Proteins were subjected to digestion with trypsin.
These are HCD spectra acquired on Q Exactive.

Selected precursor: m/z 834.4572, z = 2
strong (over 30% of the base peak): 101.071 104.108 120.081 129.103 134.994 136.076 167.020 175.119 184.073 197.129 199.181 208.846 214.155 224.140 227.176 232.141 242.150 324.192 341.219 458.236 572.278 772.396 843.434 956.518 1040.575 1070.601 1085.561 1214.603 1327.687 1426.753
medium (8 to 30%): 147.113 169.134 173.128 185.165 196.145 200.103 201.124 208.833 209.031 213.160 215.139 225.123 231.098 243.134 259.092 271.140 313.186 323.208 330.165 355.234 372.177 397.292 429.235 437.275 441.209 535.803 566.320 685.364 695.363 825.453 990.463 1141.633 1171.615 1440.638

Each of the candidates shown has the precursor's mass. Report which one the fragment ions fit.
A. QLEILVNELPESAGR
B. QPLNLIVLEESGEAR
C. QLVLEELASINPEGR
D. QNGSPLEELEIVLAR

C: QLVLEELASINPEGR.

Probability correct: 0.99
Marked peaks: 101.07 a1+, 173.13 internal SI-CO, 175.12 y1+, 185.17 internal LV-CO, 201.12 internal SI, 213.16 internal LV, 214.16 a2+, 215.14 internal LE-CO, 224.14 b2-H2O+, 225.12 b2-NH3+, 231.10 internal EE-CO, 232.14 y2+, 242.15 b2+, 243.13 internal LE, 259.09 internal EE, 323.21 b3-H2O+, 324.19 b3-NH3+, 341.22 b3+, 372.18 internal LEE, 437.28 b4-NH3+, 441.21 y4-NH3+, 458.24 y4+, 566.32 b5-NH3+, 572.28 y5+, 685.36 y6+, 695.36 b6-NH3+, 772.40 y7+, 825.45 precursor-H2O++, 843.43 y8+, 956.52 y9+, 1085.56 y10+, 1214.60 y11+, 1327.69 y12+, 1426.75 y13+